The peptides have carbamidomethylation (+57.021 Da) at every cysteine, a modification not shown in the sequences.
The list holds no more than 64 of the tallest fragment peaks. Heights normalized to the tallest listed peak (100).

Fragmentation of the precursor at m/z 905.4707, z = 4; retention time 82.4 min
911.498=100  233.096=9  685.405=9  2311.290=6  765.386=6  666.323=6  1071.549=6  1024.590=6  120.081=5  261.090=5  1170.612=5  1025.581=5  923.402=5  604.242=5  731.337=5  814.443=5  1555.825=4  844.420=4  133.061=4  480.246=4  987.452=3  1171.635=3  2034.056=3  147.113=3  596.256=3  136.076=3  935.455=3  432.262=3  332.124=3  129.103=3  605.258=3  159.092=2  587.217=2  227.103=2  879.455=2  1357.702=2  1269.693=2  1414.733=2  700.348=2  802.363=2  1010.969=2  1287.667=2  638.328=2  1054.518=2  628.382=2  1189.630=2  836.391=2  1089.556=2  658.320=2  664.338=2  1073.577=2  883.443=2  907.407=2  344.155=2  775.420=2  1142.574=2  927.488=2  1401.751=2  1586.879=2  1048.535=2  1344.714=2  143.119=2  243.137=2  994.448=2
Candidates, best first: no peptide assigned

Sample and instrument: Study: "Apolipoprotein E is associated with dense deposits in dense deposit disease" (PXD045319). Species of origin: Homo sapiens. The sample: material: laser-microdissected glomeruli (FFPE kidney biopsy). The protein sample was treated with trypsin for digestion.